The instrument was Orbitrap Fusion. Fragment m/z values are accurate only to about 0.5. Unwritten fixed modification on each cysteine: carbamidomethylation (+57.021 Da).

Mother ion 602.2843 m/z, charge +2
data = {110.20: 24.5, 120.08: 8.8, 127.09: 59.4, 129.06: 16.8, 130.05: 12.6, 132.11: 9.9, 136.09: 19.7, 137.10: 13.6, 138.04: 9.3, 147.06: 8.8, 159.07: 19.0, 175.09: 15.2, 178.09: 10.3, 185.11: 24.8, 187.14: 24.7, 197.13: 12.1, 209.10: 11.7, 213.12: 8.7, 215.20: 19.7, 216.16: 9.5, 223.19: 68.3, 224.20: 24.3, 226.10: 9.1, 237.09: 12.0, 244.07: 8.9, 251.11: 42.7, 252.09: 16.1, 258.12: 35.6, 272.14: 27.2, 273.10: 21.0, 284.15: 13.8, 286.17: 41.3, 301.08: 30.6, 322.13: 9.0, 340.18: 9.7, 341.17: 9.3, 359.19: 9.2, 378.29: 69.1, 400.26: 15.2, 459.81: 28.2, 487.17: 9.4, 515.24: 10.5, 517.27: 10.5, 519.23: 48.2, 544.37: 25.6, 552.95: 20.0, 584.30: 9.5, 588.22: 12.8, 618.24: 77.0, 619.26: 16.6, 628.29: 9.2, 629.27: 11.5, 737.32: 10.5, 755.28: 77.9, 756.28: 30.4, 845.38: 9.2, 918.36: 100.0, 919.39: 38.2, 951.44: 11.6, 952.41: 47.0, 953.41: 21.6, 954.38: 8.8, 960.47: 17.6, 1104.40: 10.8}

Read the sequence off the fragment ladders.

Taking the precursor at m/z 602.2843 with its charge of 2+, we get a neutral mass of 1202.554 Da.

y series (read from the C-terminus; start 19.018, water plus a proton):
y? 185.11: +166.09 = a gap (residues unknown)
y? 272.14: +87.03 = S
y? 359.19: +87.05 = S
y? 519.23: +160.04 = C(+57.02)
y? 618.24: +99.01 = V
y? 755.28: +137.04 = H
y? 918.36: +163.08 = Y
y? 1104.40: +186.04 = W
Whole peptide (MH+) minus the last y ion: 99.16 = V

b ions: N-terminus first, starting mass one proton (1.007):
b2 286.17: +285.16 = a gap that could be E + R, or V + W
b? 845.38: +559.21 = a gap (residues unknown)
MH+ - H2O - last b ion: 340.17 = a gap (residues unknown)

Partial sequence: VWYHVCSS<166.09>.

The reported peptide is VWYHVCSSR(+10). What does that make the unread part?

- R(+10): calculated 166.109, observed 166.09
The whole peptide comes to 1202.553 Da, against 1202.554 measured.

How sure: 99%
Ion assignments: 110.20 immonium H | 136.09 immonium Y | 159.07 immonium W | 185.11 y1 | 258.12 a2 | 272.14 y2 | 286.17 b2 | 359.19 y3 | 378.29 y6 2+ | 459.81 y7 2+ | 519.23 y4 | 552.95 y8 2+ | 618.24 y5 | 619.26 y5 iso1 | 737.32 y6-H2O | 755.28 y6 | 756.28 y6 iso1 | 845.38 b6 | 918.36 y7 | 919.39 y7 iso1 | 1104.40 y8